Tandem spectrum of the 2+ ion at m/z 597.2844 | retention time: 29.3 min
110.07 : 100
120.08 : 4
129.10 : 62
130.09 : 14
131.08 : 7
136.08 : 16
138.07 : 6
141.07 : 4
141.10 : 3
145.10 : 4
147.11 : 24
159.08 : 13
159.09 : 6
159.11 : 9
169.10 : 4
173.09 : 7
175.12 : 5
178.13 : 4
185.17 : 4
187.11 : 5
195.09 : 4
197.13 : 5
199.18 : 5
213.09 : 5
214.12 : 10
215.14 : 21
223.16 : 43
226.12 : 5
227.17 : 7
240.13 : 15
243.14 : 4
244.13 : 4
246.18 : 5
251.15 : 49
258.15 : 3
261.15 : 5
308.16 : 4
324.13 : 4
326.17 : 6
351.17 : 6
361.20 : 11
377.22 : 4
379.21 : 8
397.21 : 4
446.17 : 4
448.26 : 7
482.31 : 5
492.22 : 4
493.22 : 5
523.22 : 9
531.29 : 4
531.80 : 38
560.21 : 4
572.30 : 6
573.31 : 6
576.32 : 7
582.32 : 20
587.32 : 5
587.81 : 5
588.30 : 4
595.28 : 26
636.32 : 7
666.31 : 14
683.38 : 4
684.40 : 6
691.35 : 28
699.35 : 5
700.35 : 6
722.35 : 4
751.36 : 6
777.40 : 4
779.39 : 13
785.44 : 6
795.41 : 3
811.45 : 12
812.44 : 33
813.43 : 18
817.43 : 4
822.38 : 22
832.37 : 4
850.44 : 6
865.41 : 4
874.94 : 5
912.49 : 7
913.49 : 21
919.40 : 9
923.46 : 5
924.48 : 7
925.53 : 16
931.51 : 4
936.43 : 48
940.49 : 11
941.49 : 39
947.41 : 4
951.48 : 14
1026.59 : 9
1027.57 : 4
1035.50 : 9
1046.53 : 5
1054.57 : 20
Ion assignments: {"147.11": "y1 +K", "246.18": "y2 +V", "377.22": "y3 +M", "448.26": "y4 +A", "576.32": "y5 +Q", "822.38": "y7 +MD", "936.43": "y8 +N", "1035.50": "y9 +V", "159.08": "b2 +AS", "258.15": "b3 +V", "129.10": "y1-H2O", "130.09": "y1-NH3", "919.40": "y8-NH3", "141.07": "b2-H2O", "240.13": "b3-H2O", "131.08": "a2"}
Peptide call: ASVNMDQAMVK
Confidence: very strong
Modifications: none
Chemical formula: C48H84N14O17S2
Theoretical neutral mass: 1192.5580 Da
Intensity explained: 22%
Stretches of unproven order: A1-S2, M5-D6
Probably mixed in: HGAGAEISTVNPEQYSK (3+, m/z 596.62): b2 195.09, y3 397.21, y6 751.36, y7 865.41, b10 923.46

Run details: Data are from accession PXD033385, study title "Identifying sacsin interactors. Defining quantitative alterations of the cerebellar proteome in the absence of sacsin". The study's record names Homo sapiens and Mus musculus. Sample conditions: strain: C57BL/6; material: cerebellum; genotype: wild type; extract: whole tissue lysate (8 M urea); method: Orbitrap Exploris 480. Digestion: trypsin. The spectra were recorded with HCD fragmentation.